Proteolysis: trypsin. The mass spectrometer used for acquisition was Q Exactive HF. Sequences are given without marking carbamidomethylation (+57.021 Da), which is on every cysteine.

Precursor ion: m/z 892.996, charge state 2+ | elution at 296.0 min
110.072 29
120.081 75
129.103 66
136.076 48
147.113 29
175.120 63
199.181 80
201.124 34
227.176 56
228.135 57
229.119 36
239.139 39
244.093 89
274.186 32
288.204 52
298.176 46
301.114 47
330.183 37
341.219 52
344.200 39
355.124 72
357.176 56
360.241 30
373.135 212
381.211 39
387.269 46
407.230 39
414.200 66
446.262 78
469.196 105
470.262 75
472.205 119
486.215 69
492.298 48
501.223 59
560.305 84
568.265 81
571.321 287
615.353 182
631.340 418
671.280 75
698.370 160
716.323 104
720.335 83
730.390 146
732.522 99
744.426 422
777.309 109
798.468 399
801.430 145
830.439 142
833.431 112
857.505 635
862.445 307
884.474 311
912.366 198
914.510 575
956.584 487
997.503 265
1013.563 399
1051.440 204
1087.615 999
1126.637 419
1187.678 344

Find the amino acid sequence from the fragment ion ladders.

The precursor sits at m/z 892.996 with charge 2+, so the neutral mass is 1783.977 Da.

y series (read from the C-terminus; start 19.018, water plus a proton):
y1 147.113: +128.095 = K
y? 446.262: +299.149 = tentatively L/I + W, order unknown
y? 560.305: +114.043 = N
y? 631.340: +71.035 = A
y? 744.426: +113.086 = L/I
y? 857.505: +113.079 = L/I
y? 956.584: +99.079 = V
y? 1087.615: +131.031 = M
Final y -> MH+: 697.37 = a stretch that the mass alone does not identify

b series from the N-terminal end, starting value H+ (1.007):
b2 227.176: +226.169 = tentatively L/I + L/I
b3 341.219: +114.043 = N
b4 470.262: +129.043 = E
b6 698.370: +228.108 = tentatively D + L/I, or E + V, or M + P, order unknown

Result: (226.169 Da)NE(228.108 Da)MVLLAN(299.149 Da)K, incomplete where a mass is shown. I and L are not distinguished.

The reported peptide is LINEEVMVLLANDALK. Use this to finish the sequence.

226.169 Da is LI, whose residues add up to 226.168.
228.108 Da is EV, whose residues add up to 228.111.
299.149 Da is DAL, whose residues add up to 299.148.
Calculated mass 1783.975 Da; observed 1783.977 Da.

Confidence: 99%
Explained peaks: 129.103 is y1-H2O, 147.113 is y1, 199.181 is a2, 227.176 is b2, 301.114 is int. AND, 330.183 is int. VMV, 341.219 is b3, 344.200 is int. MVL, 355.124 is int. NEE-H2O, 357.176 is int. INE, 373.135 is int. NEE, 414.200 is int. LAND, 446.262 is y4, 470.262 is b4, 472.205 is int. NEEV, 560.305 is y5, 631.340 is y6, 698.370 is b6, 744.426 is y7, 857.505 is y8, 884.474 is prec-NH3 2+, 956.584 is y9, 1087.615 is y10